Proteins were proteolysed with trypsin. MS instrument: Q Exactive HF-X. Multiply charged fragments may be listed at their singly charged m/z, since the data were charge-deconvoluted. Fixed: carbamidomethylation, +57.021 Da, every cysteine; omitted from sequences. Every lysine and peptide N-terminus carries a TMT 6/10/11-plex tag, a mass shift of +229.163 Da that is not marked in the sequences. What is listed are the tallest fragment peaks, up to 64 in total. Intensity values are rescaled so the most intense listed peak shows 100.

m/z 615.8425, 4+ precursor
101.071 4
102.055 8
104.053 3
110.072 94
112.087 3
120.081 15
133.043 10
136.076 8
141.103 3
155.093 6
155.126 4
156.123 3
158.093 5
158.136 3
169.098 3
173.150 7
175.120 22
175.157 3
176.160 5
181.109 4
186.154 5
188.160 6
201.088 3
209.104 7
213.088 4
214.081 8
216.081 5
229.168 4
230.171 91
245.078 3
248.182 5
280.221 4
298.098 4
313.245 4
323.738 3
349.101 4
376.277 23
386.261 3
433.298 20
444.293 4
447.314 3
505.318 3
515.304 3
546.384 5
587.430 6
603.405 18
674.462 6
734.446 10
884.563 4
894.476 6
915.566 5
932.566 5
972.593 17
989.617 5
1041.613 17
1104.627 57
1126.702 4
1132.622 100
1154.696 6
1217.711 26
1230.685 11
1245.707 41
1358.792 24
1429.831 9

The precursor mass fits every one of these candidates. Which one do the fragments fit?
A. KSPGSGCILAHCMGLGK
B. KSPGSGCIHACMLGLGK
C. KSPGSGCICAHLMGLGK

A: KSPGSGCILAHCMGLGK.

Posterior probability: 99%
Explained peaks:
- 104.053: M immonium
- 110.072: H immonium
- 133.043: C(cam) immonium
- 181.109: internal-AH-CO
- 209.104: internal-AH
- 230.171: whole tag
- 298.098: internal-HC
- 349.101: internal-CMG
- 376.277: y1
- 386.261: b3 2+
- 433.298: y2
- 546.384: y3
- 587.430: b1
- 603.405: y4
- 674.462: b2
- 734.446: y5
- 894.476: y6
- 915.566: b5
- 972.593: b6
- 1104.627: a7
- 1132.622: b7
- 1217.711: a8
- 1230.685: prec 2+
- 1245.707: b8
- 1358.792: b9
- 1429.831: b10